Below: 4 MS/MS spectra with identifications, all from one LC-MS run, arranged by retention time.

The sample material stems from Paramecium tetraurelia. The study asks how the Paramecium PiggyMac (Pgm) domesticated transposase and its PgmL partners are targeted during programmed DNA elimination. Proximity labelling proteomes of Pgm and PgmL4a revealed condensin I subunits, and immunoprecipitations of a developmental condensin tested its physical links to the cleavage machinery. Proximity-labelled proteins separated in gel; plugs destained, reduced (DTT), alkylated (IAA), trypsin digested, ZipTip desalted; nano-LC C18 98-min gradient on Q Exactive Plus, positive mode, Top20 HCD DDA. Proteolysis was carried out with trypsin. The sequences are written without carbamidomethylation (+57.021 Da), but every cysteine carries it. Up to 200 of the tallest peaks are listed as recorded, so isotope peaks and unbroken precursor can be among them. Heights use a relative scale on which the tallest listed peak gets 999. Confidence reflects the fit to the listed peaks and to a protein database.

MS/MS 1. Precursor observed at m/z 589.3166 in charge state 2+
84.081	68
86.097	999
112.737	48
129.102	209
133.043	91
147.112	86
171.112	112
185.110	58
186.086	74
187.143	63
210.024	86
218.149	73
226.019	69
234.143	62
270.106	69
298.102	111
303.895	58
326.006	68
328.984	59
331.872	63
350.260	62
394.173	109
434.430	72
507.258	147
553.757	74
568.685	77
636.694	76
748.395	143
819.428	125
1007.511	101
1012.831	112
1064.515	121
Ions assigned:
y1	147.112
y2	234.143
y3	394.173
y4	507.258
y6	748.395
y7	819.428
y9	1007.511
b2	171.112
y1-H2O	129.102
Imm-K-NH3	84.081
Imm-L/I	86.097
Imm-C(cam)	133.043
Candidates:
1. IGSTAQLLCSK	confident, 99%
PTMs: only the fixed ones | Elemental formula: C49H88N14O17S

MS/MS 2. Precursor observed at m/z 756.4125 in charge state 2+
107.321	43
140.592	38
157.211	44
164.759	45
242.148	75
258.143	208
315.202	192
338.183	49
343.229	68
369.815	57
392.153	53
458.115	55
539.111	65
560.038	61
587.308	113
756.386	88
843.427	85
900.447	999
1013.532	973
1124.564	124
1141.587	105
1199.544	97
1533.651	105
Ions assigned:
y3	315.202
y6	587.308
y10	843.427
y11	900.447
y12	1013.532
y13	1141.587
b3	258.143
y13-NH3	1124.564
int(LQ)	242.148
Candidates:
1. VGTLQLGGGAASNAPAK	fairly confident, 90%
PTMs: none | Elemental formula: C64H110N20O22

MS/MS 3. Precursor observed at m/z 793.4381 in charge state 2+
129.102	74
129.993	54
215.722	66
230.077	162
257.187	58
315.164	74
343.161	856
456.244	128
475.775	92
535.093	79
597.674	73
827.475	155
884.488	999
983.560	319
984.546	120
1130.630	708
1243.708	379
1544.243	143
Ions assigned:
y8	827.475
y9	884.488
y10	983.560
y11	1130.630
y12	1243.708
b2	230.077
b3	343.161
b4	456.244
y1-H2O	129.102
a3	315.164
Candidates:
1. NDIIFVGPGADAIRK	fairly confident, 90%
PTMs: none | Elemental formula: C71H116N20O21

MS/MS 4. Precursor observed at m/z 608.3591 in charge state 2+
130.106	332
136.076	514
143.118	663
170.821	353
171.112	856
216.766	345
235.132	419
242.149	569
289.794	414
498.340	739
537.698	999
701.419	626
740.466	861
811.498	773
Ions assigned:
y4	498.340
y6	740.466
y7	811.498
b2	171.112
b3	242.149
a2	143.118
Imm-Y	136.076
Candidates:
1. AVAYALEIIPR	confident, 99%
PTMs: none | Elemental formula: C57H94N14O15